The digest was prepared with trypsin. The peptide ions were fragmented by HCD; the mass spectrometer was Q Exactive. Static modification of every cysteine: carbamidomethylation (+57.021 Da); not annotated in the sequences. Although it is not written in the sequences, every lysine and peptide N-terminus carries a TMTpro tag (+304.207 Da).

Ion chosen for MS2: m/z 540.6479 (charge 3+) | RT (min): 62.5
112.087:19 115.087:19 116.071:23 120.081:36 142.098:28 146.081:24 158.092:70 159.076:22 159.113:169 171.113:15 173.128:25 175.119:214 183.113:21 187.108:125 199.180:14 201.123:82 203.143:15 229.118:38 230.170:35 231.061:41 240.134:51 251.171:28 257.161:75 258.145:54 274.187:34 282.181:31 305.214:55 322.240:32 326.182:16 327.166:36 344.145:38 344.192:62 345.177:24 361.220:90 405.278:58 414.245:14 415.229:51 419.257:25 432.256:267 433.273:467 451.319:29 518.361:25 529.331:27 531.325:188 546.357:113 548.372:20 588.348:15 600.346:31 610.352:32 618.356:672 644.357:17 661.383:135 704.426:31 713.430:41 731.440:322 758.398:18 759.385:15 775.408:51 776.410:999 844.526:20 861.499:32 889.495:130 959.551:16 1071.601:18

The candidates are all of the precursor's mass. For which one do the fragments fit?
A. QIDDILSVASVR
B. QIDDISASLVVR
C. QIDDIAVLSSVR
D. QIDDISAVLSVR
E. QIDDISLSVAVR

QIDDILSVASVR, candidate A. A count of matched b and y ions gives 14 for A, 10 for B, 11 for C, 11 for D and 11 for E.

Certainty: almost certain
Annotated peaks: 112.09: Imm-R-NH3 | 158.09: y1-NH3 | 159.08: int(AS) | 159.11: int(SV-CO) | 171.11: int(VA) | 173.13: int(LS-CO) | 175.12: y1 | 183.11: int(LS-H2O) | 187.11: int(SV) | 201.12: int(LS) | 229.12: int(ID) | 231.06: int(DD) | 240.13: int(SVA-H2O) | 257.16: y2-NH3 | 258.15: int(SVA) | 274.19: y2 | 305.21: tag ion | 344.15: int(IDD) | 344.19: y3-NH3 | 345.18: int(SVAS) | 361.22: y3 | 405.28: a1 | 414.25: y4-H2O | 415.23: y4-NH3 | 432.26: y4 | 433.27: b1 | 518.36: a2 | 529.33: b2-NH3 | 531.33: y5 | 546.36: b2 | 600.35: y6-H2O | 618.36: y6 | 644.36: b3-NH3 | 661.38: b3 | 713.43: y7-H2O | 731.44: y7 | 758.40: b4-H2O | 759.39: b4-NH3 | 776.41: b4 | 844.53: y8 | 861.50: a5 | 889.50: b5 | 959.55: y9 | 1071.60: b7-H2O